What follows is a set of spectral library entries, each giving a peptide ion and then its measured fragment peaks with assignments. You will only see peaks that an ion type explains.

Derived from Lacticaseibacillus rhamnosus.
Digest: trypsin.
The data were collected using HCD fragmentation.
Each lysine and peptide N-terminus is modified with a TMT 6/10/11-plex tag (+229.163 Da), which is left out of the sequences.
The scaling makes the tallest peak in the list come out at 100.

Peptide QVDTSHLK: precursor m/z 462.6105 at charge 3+
1) productMz=110.071 ab=100 label=imm H
2) productMz=197.103 ab=4 label=internal-SH-CO
3) productMz=223.155 ab=4 label=internal-HL-CO
4) productMz=225.098 ab=2 label=internal-SH
5) productMz=230.170 ab=30 label=intact tag
6) productMz=251.150 ab=6 label=internal-HL
7) productMz=313.713 ab=29 label=y3++
8) productMz=330.235 ab=2 label=a1
9) productMz=348.223 ab=3 label=y4-H2O++
10) productMz=357.230 ab=4 label=y4++
11) productMz=358.228 ab=12 label=b1
12) productMz=376.276 ab=62 label=y1
13) productMz=407.753 ab=8 label=y5++
14) productMz=440.231 ab=8 label=b6-H2O++
15) productMz=449.238 ab=9 label=b6++
16) productMz=456.605 ab=4 label=precursor-H2O+++
17) productMz=456.941 ab=5 label=precursor-H2O+++ isotope
18) productMz=457.298 ab=9 label=b2
19) productMz=489.360 ab=79 label=y2
20) productMz=514.802 ab=3 label=y7++
21) productMz=572.324 ab=40 label=b3
22) productMz=626.419 ab=10 label=y3
23) productMz=655.357 ab=3 label=b4-H2O
24) productMz=673.370 ab=15 label=b4
25) productMz=713.451 ab=3 label=y4
26) productMz=732.409 ab=5 label=a5
27) productMz=742.394 ab=16 label=b5-H2O
28) productMz=760.405 ab=37 label=b5
Probability: 0.99

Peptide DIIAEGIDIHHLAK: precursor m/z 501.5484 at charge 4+
1) productMz=230.170 ab=28 label=intact tag
2) productMz=345.198 ab=46 label=b1
3) productMz=349.232 ab=27 label=y4++
4) productMz=447.314 ab=47 label=y2
5) productMz=458.282 ab=100 label=b2
6) productMz=560.399 ab=57 label=y3
7) productMz=571.365 ab=34 label=b3
8) productMz=616.873 ab=32 label=y9++
9) productMz=617.375 ab=34 label=y9++ isotope
10) productMz=642.403 ab=34 label=b4
11) productMz=697.459 ab=48 label=y4
Probability: 0.99

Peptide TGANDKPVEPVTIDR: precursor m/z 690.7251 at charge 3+
1) productMz=175.119 ab=100 label=y1
2) productMz=230.170 ab=88 label=intact tag
3) productMz=273.119 ab=9 label=y2-NH3
4) productMz=331.218 ab=17 label=b1
5) productMz=487.248 ab=9 label=y4-NH3
6) productMz=523.307 ab=52 label=b6++
7) productMz=621.366 ab=27 label=b8++
8) productMz=684.723 ab=14 label=precursor-H2O+++
9) productMz=685.053 ab=33 label=precursor-NH3+++
10) productMz=685.890 ab=50 label=b9++
11) productMz=688.349 ab=66 label=b5
12) productMz=700.398 ab=41 label=y6
13) productMz=749.430 ab=10 label=y11++
14) productMz=834.470 ab=10 label=b12++
15) productMz=834.966 ab=12 label=b12++ isotope
16) productMz=870.475 ab=12 label=y14++
17) productMz=948.527 ab=41 label=b14++
18) productMz=949.022 ab=58 label=b14++ isotope
19) productMz=1025.565 ab=35 label=y9
Probability: 0.99

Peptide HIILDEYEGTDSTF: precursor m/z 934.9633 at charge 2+
1) productMz=136.076 ab=48 label=imm Y
2) productMz=166.086 ab=22 label=y1
3) productMz=171.076 ab=9 label=internal-ST-H2O
4) productMz=189.087 ab=19 label=internal-ST
5) productMz=230.171 ab=29 label=intact tag
6) productMz=245.077 ab=8 label=internal-DE
7) productMz=249.123 ab=9 label=y2-H2O
8) productMz=265.117 ab=10 label=internal-EY-CO
9) productMz=267.134 ab=27 label=y2
10) productMz=293.114 ab=11 label=internal-EY
11) productMz=350.136 ab=9 label=internal-YEG
12) productMz=367.229 ab=32 label=b1
13) productMz=480.313 ab=57 label=b2
14) productMz=557.310 ab=13 label=b7++
15) productMz=593.398 ab=65 label=b3
16) productMz=609.249 ab=8 label=y6-H2O
17) productMz=621.832 ab=14 label=b8++
18) productMz=622.335 ab=15 label=b8++ isotope
19) productMz=650.340 ab=13 label=b9++
20) productMz=706.482 ab=48 label=b4
21) productMz=821.509 ab=74 label=b5
22) productMz=922.551 ab=9 label=a6
23) productMz=950.553 ab=100 label=b6
24) productMz=1085.618 ab=14 label=a7
25) productMz=1113.614 ab=41 label=b7
26) productMz=1242.660 ab=22 label=b8
27) productMz=1243.660 ab=33 label=b8 isotope
28) productMz=1299.680 ab=12 label=b9
Probability: 0.99

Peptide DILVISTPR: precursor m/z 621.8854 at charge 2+
1) productMz=112.087 ab=10 label=imm R-NH3
2) productMz=158.092 ab=10 label=y1-NH3
3) productMz=175.119 ab=27 label=y1
4) productMz=230.170 ab=31 label=intact tag
5) productMz=255.145 ab=90 label=y2-NH3
6) productMz=272.172 ab=29 label=y2
7) productMz=345.197 ab=69 label=b1
8) productMz=355.210 ab=3 label=y3-H2O
9) productMz=356.193 ab=10 label=y3-NH3
10) productMz=373.219 ab=7 label=y3
11) productMz=430.287 ab=20 label=a2
12) productMz=458.281 ab=48 label=b2
13) productMz=460.252 ab=14 label=y4
14) productMz=543.371 ab=6 label=a3
15) productMz=571.365 ab=61 label=b3
16) productMz=573.334 ab=17 label=y5
17) productMz=612.878 ab=34 label=precursor-H2O++
18) productMz=642.439 ab=6 label=a4
19) productMz=670.434 ab=100 label=b4
20) productMz=672.403 ab=26 label=y6
21) productMz=755.523 ab=4 label=a5
22) productMz=783.518 ab=39 label=b5
23) productMz=785.487 ab=35 label=y7
24) productMz=852.540 ab=20 label=b6-H2O
25) productMz=870.551 ab=29 label=b6
26) productMz=898.575 ab=47 label=y8
27) productMz=943.598 ab=3 label=a7
28) productMz=953.587 ab=20 label=b7-H2O
29) productMz=971.596 ab=11 label=b7
Probability: 0.99